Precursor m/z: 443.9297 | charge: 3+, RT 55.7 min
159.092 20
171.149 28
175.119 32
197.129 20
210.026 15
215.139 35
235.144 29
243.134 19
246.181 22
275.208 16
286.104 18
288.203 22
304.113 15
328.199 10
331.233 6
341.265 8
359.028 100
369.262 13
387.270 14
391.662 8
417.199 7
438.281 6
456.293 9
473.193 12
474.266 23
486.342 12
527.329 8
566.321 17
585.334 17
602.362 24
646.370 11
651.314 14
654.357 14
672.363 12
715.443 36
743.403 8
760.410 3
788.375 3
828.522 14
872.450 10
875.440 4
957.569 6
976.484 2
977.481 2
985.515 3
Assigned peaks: 175.119 [y_1 +R] | 288.203 [y_2 +L] | 474.266 [y_4 +GE] | 602.362 [y_5 +K] | 715.443 [y_6 +L] | 828.522 [y_7 +I] | 957.569 [y_8 +E] | 566.321 [y_10^2 +SS] | 585.334 [y_5-17] | 171.149 [a_2] | 286.104 [SSE-18 internal] | 304.113 [SSE internal] | 417.199 [SSEI internal]
Peptide call: VVSSEILKGELR (99%)
Formula: C58H104N16O19
Mass error: +0.7 ppm
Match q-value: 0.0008
From protein: Apolipoprotein D (apoda.1, A0A1S3QZH9)
Precursor neutral mass: 1328.767 Da
Order not shown by the fragments: G9-E10

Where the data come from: The sample was obtained from Salmo salar. Atlantic salmon were fed a fishmeal control diet or diets with soybean meal and/or Candida utilis yeast to study distal intestine responses and plasma proteome changes. Plasma from four fish per diet (fishmeal, soybean meal, soybean meal plus 200 g/kg C. utilis, fishmeal plus 200 g/kg C. utilis) was sampled after 30 days of feeding and analysed by label-free proteomics. Sample conditions: material: blood plasma. Proteolysis: trypsin. Data acquired on Q Exactive.